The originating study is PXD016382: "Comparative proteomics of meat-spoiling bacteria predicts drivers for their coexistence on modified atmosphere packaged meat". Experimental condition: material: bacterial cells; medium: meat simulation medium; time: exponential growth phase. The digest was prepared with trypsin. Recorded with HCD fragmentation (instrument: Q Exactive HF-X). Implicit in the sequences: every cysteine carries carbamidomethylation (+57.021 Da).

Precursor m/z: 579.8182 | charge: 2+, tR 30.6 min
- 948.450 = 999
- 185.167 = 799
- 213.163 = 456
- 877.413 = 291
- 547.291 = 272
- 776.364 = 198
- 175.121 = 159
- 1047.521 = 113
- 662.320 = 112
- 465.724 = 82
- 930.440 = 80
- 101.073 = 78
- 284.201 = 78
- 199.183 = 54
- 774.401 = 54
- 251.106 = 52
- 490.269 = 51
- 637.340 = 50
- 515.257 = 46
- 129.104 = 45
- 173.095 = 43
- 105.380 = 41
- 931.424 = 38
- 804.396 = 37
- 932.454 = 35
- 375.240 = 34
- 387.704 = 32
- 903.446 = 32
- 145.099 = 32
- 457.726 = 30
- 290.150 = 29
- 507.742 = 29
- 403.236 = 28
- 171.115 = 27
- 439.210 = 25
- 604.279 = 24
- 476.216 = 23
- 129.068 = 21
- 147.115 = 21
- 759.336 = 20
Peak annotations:
101.07 → imm(Q)
175.12 → y(1)
199.18 → a(2)
290.15 → y(2)
457.73 → y(8)-18^2+
476.22 → y(4)
604.28 → y(5)
804.40 → y(7)
932.45 → y(8)
Proposed peptides: {"LIQTVQGEDR": 0.90}
Formula: C48H83N15O18; Calculated monoisotopic mass: 1157.6041 Da; Mass error: +15.3 ppm; Matched intensity: 10%; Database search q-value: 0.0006
Probably co-isolated: IVATNDGSLDR (2+, m/z 580.81): b(2) 213.16, b(3) 284.20, y(3) 403.24, y(4) 490.27, y(5) 547.29, y(6) 662.32, y(7) 776.36, y(8) 877.41, y(9) 948.45, y(10) 1047.52